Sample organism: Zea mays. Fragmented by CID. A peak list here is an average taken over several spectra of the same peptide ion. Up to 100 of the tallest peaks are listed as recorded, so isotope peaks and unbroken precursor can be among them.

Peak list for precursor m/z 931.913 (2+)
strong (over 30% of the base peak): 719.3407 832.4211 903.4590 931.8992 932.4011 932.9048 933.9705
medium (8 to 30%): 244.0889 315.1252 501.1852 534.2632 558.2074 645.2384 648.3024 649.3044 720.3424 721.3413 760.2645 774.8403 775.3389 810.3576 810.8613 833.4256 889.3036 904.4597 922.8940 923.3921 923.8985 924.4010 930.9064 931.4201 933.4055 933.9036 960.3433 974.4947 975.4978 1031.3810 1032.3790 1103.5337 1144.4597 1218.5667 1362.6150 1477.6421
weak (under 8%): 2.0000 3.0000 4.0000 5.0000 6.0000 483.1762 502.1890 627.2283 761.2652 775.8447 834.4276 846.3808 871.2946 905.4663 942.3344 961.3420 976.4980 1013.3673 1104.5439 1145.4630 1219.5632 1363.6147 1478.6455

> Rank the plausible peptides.
DGAAADGSDEAALANDIMR
Estimated confidence: near certain

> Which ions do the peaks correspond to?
{"244.0889": "b_3", "315.1252": "b_4", "483.1762": "b_6-H2O", "501.1852": "b_6", "502.1890": "b_6 iso1", "534.2632": "y_4", "558.2074": "b_7", "627.2283": "b_8-H2O", "645.2384": "b_8", "648.3024": "y_5", "649.3044": "y_5 iso1", "719.3407": "y_6", "720.3424": "y_6 iso1", "721.3413": "y_6 iso2", "760.2645": "b_9", "761.2652": "b_9 iso1", "774.8403": "y_15²⁺", "775.3389": "y_15²⁺ iso1", "775.8447": "y_15²⁺ iso2", "810.3576": "y_16²⁺", "810.8613": "y_16²⁺ iso1", "832.4211": "y_7", "833.4256": "y_7 iso1", "834.4276": "y_7 iso2", "871.2946": "b_10-H2O", "889.3036": "b_10", "903.4590": "y_8", "904.4597": "y_8 iso1", "905.4663": "y_8 iso2", "922.8940": "precursor-H2O²⁺", "923.3921": "precursor-H2O²⁺ iso1", "923.8985": "precursor-H2O²⁺ iso2", "924.4010": "precursor-H2O²⁺ iso3", "931.8992": "precursor²⁺", "932.4011": "precursor²⁺ iso1", "932.9048": "precursor²⁺ iso2", "933.4055": "precursor²⁺ iso3", "942.3344": "b_11-H2O", "960.3433": "b_11", "961.3420": "b_11 iso1", "974.4947": "y_9", "975.4978": "y_9 iso1", "976.4980": "y_9 iso2", "1013.3673": "b_12-H2O", "1031.3810": "b_12", "1032.3790": "b_12 iso1", "1103.5337": "y_10", "1104.5439": "y_10 iso1", "1144.4597": "b_13", "1145.4630": "b_13 iso1", "1218.5667": "y_11", "1219.5632": "y_11 iso1", "1362.6150": "y_13", "1363.6147": "y_13 iso1", "1477.6421": "y_14", "1478.6455": "y_14 iso1"}

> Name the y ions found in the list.
y4, y5, y6, y7, y8, y9, y10, y11, y13, y14, y15 and y16.

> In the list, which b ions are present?
b3, b4, b6, b7, b8, b9, b10, b11, b12 and b13.

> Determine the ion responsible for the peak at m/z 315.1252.
The peak at m/z 315.1252 is assigned to b_4, which represents the first 4 residues (DGAA), charge 1+.